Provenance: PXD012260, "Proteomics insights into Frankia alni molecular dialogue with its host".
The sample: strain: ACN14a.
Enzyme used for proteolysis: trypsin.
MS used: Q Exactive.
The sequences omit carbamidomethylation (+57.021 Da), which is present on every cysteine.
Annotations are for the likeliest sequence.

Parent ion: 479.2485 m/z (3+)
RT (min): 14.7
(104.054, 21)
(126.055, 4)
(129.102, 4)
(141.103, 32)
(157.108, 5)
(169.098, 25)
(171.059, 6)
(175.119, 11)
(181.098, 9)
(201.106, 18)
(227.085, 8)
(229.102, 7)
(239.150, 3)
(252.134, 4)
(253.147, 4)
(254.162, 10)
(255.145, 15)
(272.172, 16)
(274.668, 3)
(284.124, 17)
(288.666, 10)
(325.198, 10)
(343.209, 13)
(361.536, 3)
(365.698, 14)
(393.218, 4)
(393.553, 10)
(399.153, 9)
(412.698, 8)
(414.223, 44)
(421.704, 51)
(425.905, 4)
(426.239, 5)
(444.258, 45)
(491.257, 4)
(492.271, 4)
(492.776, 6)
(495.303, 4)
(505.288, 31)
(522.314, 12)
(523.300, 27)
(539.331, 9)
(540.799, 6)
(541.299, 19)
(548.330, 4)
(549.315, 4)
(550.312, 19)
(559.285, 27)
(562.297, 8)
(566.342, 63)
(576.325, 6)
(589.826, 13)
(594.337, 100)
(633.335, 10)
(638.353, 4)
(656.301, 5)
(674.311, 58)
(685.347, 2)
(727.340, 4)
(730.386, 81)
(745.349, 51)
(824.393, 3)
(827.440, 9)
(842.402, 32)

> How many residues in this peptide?
The peptide is 14 residues long.

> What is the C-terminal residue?
Arginine, i.e. R.

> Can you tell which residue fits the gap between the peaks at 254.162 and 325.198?
Peak-to-peak difference 71.036; matches alanine (A), residue mass 71.037.

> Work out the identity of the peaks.
y1 +R: 175.119
y2 +P: 272.172
y3 +A: 343.209
y4 +T: 444.258
y5 +D: 559.285
y6 +D: 674.311
y7 +A: 745.349
y8 +P: 842.402
y8++: 421.704
b2 +RP: 254.162
b3 +A: 325.198
b5 +PT: 523.300
b6 +A: 594.337
y1-H2O: 157.108
y2-NH3: 255.145
y6-H2O: 656.301
y7-H2O: 727.340
y8-H2O: 824.393
y8-H2O++: 412.698
b5-H2O: 505.288
b5-H2O++: 253.147
b6-H2O: 576.325
b6-H2O++: 288.666
a5: 495.303
a6: 566.342
PA-CO internal: 141.103
PA internal: 169.098
PAD internal: 284.124
PADD internal: 399.153

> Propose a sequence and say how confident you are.
- RPAPTAPADDTAPR (prob. 0.99)
Likely co-fragmented peptide: MPPAAASASR/2 at m/z 479.74, with b2 229.102, y5 491.257, y6 562.297, y7 633.335, y8 730.386, y9 827.440